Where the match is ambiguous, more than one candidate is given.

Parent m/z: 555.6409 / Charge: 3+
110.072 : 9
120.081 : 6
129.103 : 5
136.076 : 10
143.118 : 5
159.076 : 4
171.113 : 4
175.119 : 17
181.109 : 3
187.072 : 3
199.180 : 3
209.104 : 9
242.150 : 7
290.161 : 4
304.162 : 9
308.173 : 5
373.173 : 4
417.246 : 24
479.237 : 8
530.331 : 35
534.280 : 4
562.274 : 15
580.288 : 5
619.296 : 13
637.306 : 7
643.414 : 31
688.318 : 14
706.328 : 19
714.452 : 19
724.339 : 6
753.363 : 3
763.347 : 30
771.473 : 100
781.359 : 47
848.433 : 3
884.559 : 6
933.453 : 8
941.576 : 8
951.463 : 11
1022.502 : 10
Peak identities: 175.119 [y1] | 304.162 [y2] | 417.246 [y3] | 530.331 [y4] | 643.414 [y5] | 714.452 [y6] | 771.473 [y7] | 884.559 [y8] | 941.576 [y9] | 209.104 [b2] | 308.173 [b3] | 479.237 [b6] | 580.288 [b7] | 637.306 [b8] | 724.339 [b9] | 781.359 [b10] | 951.463 [b12] | 1022.502 [b13] | 290.161 [b3-H2O] | 562.274 [b7-H2O] | 619.296 [b8-H2O] | 706.328 [b9-H2O] | 763.347 [b10-H2O] | 933.453 [b12-H2O] | 181.109 [a2] | 753.363 [a10] | 143.118 [internal AV-CO] | 159.076 [internal GT] | 171.113 [internal AV] | 242.150 [internal LGA] | 110.072 [Imm-H]
Peptide matches:
1. HAVGGGTGSGLGALLLER | 0.99
Elemental formula: C71H121N23O23 | Calculated monoisotopic mass: 1663.9006 Da | Precursor mass error: +0.2 ppm | Matched intensity: 90% | Source protein: Tubulin alpha chain (TB927.1.2340, Q4GYY5) | Protein positions: 139-156 | Taxon: Trypanosoma brucei | Precursor neutral mass: 1663.901 Da | Termini: one end was not made by the enzyme | Stretches of unproven order: H1-A2

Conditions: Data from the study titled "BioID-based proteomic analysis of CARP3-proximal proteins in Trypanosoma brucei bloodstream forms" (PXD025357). The biological source of the sample is Trypanosoma brucei. Experimental condition: material: cells; time: bloodstream form. Digestion was done with trypsin. The mass spectrometer was Q Exactive. Charge deconvolution was applied to those fragments whose charge was readable.